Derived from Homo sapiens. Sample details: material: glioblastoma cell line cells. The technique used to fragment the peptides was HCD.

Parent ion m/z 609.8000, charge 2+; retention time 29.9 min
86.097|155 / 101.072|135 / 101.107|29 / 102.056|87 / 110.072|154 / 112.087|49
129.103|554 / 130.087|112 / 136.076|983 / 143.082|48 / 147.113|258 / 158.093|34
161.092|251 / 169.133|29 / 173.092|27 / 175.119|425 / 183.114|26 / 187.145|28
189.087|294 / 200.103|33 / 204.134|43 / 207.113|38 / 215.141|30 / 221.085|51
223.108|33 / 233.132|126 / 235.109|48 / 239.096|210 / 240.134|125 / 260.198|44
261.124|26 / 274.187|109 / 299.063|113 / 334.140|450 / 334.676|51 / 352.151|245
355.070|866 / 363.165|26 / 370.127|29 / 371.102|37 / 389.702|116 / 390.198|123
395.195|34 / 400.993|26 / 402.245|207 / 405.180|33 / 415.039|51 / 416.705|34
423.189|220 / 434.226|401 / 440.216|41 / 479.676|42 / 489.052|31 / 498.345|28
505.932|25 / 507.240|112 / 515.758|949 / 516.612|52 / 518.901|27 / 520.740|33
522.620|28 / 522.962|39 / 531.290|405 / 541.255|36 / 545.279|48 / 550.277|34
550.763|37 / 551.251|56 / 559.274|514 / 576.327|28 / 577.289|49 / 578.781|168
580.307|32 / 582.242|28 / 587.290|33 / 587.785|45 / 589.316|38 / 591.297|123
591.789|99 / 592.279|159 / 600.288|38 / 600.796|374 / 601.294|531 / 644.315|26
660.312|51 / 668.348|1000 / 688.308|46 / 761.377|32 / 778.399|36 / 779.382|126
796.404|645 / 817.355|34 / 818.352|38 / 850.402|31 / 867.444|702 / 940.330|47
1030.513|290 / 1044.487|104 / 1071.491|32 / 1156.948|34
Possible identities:
1) TSYAQHQ(+0.98)QVR (0.98)
Mods: deamidation on Q7
Calculated monoisotopic mass: 1217.5789 Da
Bonds covered: 9 of 9
Protein: Small ribosomal subunit protein eS1 (RPS3A, P61247)
Location: 153-162
Taxon: Homo sapiens
Explained peaks: immonium Q at 101.072, immonium H at 110.072, immonium R-NH3 at 112.087, immonium Y at 136.076, y1-NH3 at 158.093, a2 at 161.092, y1 at 175.119, b2 at 189.087, internal AQ at 200.103, internal YA-CO at 207.113, internal YA at 235.109, y2 at 274.187, b3-H2O at 334.140, y5²⁺ at 334.676, b3 at 352.151, internal YAQ at 363.165, y6-NH3²⁺ at 390.198, a4 at 395.195, y3 at 402.245, b4-H2O at 405.180, b4 at 423.189, y7²⁺ at 434.226, y8-NH3²⁺ at 507.240, y8²⁺ at 515.758, y4 at 531.290, y9-NH3²⁺ at 550.763, b5 at 551.251, y9²⁺ at 559.274, precursor-H2O²⁺ at 600.796, precursor-H2O²⁺ isotope at 601.294, a6 at 660.312, y5 at 668.348, b6 at 688.308, y6-NH3 at 779.382, y6 at 796.404, b7 at 817.355, y7 at 867.444, y8 at 1030.513